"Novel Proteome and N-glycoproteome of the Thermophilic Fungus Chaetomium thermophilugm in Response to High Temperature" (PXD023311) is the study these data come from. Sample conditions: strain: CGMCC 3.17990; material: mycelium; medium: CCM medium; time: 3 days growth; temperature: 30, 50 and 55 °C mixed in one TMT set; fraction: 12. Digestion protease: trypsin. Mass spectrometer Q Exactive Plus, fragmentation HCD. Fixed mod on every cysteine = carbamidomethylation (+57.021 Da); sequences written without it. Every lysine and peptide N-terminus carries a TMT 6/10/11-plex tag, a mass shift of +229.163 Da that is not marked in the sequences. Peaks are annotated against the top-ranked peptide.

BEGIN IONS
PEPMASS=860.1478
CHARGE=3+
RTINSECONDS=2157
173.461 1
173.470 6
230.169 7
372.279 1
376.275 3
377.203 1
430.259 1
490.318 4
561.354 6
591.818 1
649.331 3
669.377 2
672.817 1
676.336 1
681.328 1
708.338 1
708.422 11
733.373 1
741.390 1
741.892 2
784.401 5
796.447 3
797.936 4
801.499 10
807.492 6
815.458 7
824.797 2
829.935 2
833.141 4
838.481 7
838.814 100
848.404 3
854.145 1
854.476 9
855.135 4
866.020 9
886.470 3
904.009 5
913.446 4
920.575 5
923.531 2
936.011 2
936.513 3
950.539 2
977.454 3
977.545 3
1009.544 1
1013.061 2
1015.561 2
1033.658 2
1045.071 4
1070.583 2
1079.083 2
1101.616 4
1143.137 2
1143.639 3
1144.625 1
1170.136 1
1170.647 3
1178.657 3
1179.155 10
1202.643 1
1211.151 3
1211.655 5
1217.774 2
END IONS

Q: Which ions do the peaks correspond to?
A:
cleaved tag: 230.169
y1: 376.275
b1: 377.203
y2: 490.318
y3: 561.354
b4-CH4SO: 669.377
b9-NH3^2: 672.817
b9^2: 681.328
b10-NH3^2: 708.338
y4: 708.422
b4: 733.373
b5-CH4SO: 784.401
y12^2: 801.499
y5: 807.492
b12^2: 829.935
prec-CH4SO^3: 838.814
b5: 848.404
prec-H2O^3: 854.145
prec-NH3^3: 854.476
y13^2: 866.020
b13^2: 886.470
b6-CH4SO: 913.446
y6: 920.575
y14^2: 923.531
b14^2: 936.011
b14^2 iso1: 936.513
b15^2: 1009.544
y7: 1033.658
b16^2: 1045.071
y17^2: 1101.616
y9: 1217.774

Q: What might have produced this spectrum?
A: {"M(ox)LNEDELRDALLLVFANK": "firm"}

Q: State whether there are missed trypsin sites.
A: Count: 1. Location: after R8.

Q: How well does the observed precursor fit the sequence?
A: The theoretical value, m/z 860.1487, yields a relative error of -1.0 ppm.

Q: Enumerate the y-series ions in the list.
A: y1, y2, y3, y4, y5, y6, y7, y9, y12, y13, y14 and y17.

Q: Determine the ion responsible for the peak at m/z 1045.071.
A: m/z 1045.071 is b16^2: the first 16 residues (MLNEDELRDALLLVFA), charge 2+.